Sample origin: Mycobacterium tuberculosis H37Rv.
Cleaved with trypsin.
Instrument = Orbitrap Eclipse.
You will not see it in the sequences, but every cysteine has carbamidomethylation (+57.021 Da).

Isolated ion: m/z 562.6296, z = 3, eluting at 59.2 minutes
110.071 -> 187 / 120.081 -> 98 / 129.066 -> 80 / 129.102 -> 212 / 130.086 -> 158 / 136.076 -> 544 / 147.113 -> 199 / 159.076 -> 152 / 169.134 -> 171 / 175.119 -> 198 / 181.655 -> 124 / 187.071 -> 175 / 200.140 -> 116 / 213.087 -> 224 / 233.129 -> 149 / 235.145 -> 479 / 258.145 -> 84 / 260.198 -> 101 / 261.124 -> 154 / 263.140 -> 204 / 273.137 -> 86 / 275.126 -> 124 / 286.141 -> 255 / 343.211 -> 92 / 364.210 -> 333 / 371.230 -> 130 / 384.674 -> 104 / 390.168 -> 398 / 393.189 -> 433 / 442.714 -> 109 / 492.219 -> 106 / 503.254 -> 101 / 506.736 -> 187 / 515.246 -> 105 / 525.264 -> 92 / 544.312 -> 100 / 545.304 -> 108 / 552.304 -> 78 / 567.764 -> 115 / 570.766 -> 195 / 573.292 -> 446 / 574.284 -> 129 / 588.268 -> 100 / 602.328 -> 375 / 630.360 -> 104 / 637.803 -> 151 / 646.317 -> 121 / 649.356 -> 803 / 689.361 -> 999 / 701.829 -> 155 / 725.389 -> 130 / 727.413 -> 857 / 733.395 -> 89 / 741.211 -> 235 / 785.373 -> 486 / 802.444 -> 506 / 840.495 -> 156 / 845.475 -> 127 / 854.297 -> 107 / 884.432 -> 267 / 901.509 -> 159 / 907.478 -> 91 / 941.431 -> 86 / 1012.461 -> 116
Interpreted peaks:
175.119,y1 +R
545.304,y4 +EQL
602.328,y5 +G
689.361,y6 +S
802.444,y7 +L
901.509,y8 +V
275.126,b2 +HH
573.292,b5 +LAN
785.373,b7 +PD
393.189,b7(2+)
884.432,b8 +V
384.674,b7-NH3(2+)
258.145,internal LSG
110.071,H immonium
Assignment: HHLANPDVLSGEQLR
Confidence: confident
Cleavages seen: 8 of 14
Protein's organism: Mycobacterium tuberculosis
Stretches of unproven order: L3-N5, P6-D7, E12-L14
Looks chimeric with: DAVLPPTVSAR (2+), giving b2 187.071, b3 286.141, y6 630.360, y7 727.413, y8 840.495